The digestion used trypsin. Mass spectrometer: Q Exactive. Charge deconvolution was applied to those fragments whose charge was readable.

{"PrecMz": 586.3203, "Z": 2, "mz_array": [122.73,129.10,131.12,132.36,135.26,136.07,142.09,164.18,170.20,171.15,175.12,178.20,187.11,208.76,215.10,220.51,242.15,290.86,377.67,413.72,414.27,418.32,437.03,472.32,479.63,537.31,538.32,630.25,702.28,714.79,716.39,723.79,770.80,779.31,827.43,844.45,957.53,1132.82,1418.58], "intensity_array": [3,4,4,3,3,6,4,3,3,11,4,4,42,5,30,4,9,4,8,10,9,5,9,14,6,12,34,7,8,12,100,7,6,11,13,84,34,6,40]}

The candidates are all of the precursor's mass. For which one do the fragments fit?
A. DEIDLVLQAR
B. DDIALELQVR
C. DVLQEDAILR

Candidate C, DVLQEDAILR. b and y ions with a match: 1 for A, 1 for B and 6 for C.

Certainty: 0.99
Peaks accounted for: 175.12: y1, 472.32: y4, 716.39: y6, 844.45: y7, 957.53: y8, 215.10: b2, 827.43: y7-NH3, 413.72: y7-H2O++, 187.11: a2, 242.15: int(LQ)